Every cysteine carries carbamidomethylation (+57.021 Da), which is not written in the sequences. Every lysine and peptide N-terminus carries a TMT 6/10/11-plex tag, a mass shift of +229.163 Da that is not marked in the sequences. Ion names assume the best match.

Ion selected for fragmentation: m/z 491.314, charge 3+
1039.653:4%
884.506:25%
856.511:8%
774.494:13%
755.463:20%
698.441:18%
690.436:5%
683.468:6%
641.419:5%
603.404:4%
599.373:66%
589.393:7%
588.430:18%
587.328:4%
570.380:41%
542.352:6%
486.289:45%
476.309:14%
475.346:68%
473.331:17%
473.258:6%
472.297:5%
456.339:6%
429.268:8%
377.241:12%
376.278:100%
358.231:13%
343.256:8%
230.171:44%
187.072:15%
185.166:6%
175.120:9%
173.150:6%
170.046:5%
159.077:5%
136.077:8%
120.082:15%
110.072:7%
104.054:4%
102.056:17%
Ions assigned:
m/z 376.28: y1
m/z 475.35: y2
m/z 599.37: b4
m/z 486.29: b3
m/z 230.17: tag ion
m/z 884.51: b7
m/z 755.46: b6
m/z 588.43: y3
m/z 698.44: b5
m/z 102.06: imm(E)
m/z 187.07: internal-GE
m/z 358.23: b1
m/z 774.49: y5
m/z 429.27: b2
m/z 856.51: a7
m/z 159.08: internal-GE-CO
Best hit: QAGLVGELVK - secure
Monoisotopic mass: 1470.9176 Da
Matched intensity: 70%
Backbone bonds with an ion: 9 of 9
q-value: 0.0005
Source protein: Large ribosomal subunit protein uL15 (rplO, Q0K638)
Residues whose order the peaks leave open: none

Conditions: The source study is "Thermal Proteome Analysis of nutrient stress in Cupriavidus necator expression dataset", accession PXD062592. The sample was obtained from Cupriavidus necator H16. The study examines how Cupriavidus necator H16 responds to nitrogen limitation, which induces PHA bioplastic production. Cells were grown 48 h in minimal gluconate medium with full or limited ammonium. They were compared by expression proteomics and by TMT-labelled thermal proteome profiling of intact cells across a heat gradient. The sample: strain: H16; material: cells. Digestion was done with trypsin. Instrument used: Q Exactive. The peak lists were processed by MaxQuant, which moves fragments of known charge to their 1+ m/z.